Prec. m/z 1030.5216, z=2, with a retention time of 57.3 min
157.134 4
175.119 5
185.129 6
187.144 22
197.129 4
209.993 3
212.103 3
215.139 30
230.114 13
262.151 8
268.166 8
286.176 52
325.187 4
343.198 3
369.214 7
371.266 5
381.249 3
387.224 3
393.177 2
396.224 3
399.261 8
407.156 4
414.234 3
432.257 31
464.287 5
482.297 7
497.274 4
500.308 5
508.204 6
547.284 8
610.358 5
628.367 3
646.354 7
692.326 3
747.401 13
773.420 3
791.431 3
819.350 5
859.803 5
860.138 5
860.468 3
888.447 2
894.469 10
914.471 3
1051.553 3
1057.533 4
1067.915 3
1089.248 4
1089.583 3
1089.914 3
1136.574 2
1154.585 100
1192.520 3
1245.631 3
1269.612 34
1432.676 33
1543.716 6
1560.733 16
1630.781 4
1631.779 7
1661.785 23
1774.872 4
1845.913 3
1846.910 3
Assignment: TIALTQYDPYFTVDGISR, 0.99
Mods: none | Formula: C94H142N22O30 | Monoisotopic mass: 2059.0262 Da | Bonds covered: 15 of 17 | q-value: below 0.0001 | From protein: Outer membrane protein assembly factor BamA (bamA, Q0KA24) | Residues whose order the peaks leave open: T1-I2, G15-I16
Peak assignments:
157.134	int(IA-28)
175.119	y1
185.129	int(IA)
187.144	a2
197.129	b2-18
212.103	int(TQ-18)
215.139	b2
230.114	int(TQ)
262.151	y2
268.166	b3-18
286.176	b3
325.187	int(LTQ-18)
343.198	int(LTQ)
371.266	a4
381.249	b4-18
393.177	int(TQY)
399.261	b4
407.156	int(QYD)
414.234	int(ALTQ)
432.257	y4
482.297	b5-18
500.308	b5
508.204	int(TQYD)
547.284	y5
610.358	b6-18
628.367	b6
646.354	y6
747.401	y7
773.420	b7-18
791.431	b7
888.447	b8-18
894.469	y8
1057.533	y9
1136.574	y10-18
1154.585	y10
1269.612	y11
1432.676	y12
1543.716	y13-17
1560.733	y13
1661.785	y14
1774.872	y15
1845.913	y16
1846.910	y16 iso1

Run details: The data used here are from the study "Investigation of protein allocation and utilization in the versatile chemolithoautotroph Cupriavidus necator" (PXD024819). In terms of species, the sample is from Cupriavidus necator H16. Bead-beating lysis in urea/TEAB, DTT reduction, chloroacetamide alkylation, Lys-C and trypsin digestion, SPE cleanup; nanoLC C18 (50 cm) 90 min gradient on Q Exactive HF, data-dependent top-8 acquisition, label-free. Sample conditions: strain: H16 (DSM 428); genome: GCA_000009285.2; material: whole cells; setting: chemostat steady state; medium: minimal medium, ammonium limitation (fructose carbon source); dilution rate: 0.25 per hour. Digestion protease: trypsin. The instrument was Q Exactive HF, and the fragmentation method was HCD.